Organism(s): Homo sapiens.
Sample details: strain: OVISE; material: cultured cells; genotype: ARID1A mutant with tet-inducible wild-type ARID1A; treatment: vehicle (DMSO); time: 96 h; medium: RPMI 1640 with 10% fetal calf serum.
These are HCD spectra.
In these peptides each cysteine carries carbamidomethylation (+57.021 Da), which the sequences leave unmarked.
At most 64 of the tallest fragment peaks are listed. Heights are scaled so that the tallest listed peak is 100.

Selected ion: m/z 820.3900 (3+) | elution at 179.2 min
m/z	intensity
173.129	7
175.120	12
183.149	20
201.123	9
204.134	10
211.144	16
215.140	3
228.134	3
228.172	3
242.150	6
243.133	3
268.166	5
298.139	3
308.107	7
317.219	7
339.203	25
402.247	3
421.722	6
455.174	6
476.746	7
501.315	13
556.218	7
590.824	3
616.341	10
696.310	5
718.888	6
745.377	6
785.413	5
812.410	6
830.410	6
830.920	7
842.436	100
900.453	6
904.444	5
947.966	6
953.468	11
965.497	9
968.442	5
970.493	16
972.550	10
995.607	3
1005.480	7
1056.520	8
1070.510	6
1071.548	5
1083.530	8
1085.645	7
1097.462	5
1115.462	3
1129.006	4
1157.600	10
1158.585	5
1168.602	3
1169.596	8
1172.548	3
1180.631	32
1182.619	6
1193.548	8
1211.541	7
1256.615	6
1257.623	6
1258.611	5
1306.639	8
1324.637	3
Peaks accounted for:
842.436,y7
1180.631,y10
339.203,internal-PLQ
183.149,internal-PL-CO
211.144,internal-PL
970.493,y8
501.315,y4
175.120,y1
953.468,y8-NH3
616.341,y5
476.746,y8-H2O 2+
308.107,b2
421.722,y7 2+
242.150,internal-LQ
455.174,b3
745.377,y6
1097.462,b9-H2O
696.310,b5
402.247,y3
228.134,internal-NL
590.824,y10 2+
1115.462,b9
Peptide: FCFLQCTSAYPLQPEDVNLR at M+1 [90%]
PTMs: only the fixed ones; Chemical formula: C109H164N28O33S2; Calculated monoisotopic mass: 2457.1457 Da; Backbone bonds with an ion: 12 of 19; Organism: Homo sapiens; Observed mass: 2458.148 Da (M+1 peak)